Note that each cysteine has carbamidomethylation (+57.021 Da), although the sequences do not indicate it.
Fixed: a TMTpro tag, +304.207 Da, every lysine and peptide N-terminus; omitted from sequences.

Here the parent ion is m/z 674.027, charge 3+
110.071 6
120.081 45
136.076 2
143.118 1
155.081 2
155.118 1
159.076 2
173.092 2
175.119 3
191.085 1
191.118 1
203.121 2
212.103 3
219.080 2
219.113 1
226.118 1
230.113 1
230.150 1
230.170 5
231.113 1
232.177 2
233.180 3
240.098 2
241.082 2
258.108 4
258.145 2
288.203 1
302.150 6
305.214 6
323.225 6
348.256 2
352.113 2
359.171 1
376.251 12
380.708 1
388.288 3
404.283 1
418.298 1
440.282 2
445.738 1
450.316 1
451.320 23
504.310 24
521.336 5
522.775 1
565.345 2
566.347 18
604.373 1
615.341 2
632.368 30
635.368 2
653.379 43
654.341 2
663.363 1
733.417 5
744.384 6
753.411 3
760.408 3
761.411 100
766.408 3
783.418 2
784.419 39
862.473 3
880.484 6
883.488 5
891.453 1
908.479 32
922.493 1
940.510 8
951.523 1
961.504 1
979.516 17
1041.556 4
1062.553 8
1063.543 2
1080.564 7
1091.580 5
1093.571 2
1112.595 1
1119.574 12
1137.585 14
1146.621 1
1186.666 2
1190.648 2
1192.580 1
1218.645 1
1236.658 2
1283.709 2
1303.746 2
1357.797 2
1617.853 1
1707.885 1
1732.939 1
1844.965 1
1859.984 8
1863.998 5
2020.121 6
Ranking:
- AQQEFATGVMSN[Deamidated]K (99%)
Matched intensity: 81%
From protein: Secretory carrier-associated membrane protein 1 (Scamp1, P56603)
Residues: 299-311
Species: Rattus norvegicus
Observed mass: 2019.059 Da
Residues whose order the peaks leave open: none
Labelled peaks:
120.081	immonium F
155.081	internal AT-H2O
159.076	internal TG
173.092	internal AT
191.085	internal MS-CO
191.118	internal FA-CO
212.103	internal ATG-H2O
219.080	internal MS
219.113	internal FA
230.113	internal ATG
240.098	internal QE-H2O
258.108	internal QE
258.145	internal TGV
305.214	tag ion
348.256	a1
376.251	b1
451.320	y1
504.310	b2
566.347	y2
604.373	a3
615.341	b3-NH3
632.368	b3
635.368	y3-H2O
653.379	y3
733.417	a4
744.384	b4-NH3
761.411	b4
766.408	y4-H2O
784.419	y4
880.484	a5
883.488	y5
891.453	b5-NH3
908.479	b5
922.493	y6-H2O
940.510	y6
951.523	a6
961.504	b6-H2O
979.516	b6
1041.556	y7
1062.553	b7-H2O
1063.543	b7-NH3
1080.564	b7
1112.595	y8
1119.574	b8-H2O
1137.585	b8
1218.645	b9-H2O
1236.658	b9

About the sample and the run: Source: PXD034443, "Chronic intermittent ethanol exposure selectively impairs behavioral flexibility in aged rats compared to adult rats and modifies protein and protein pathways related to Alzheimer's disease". Sample source (organism): Rattus norvegicus. The protease used was trypsin. Instrument | Q Exactive HF.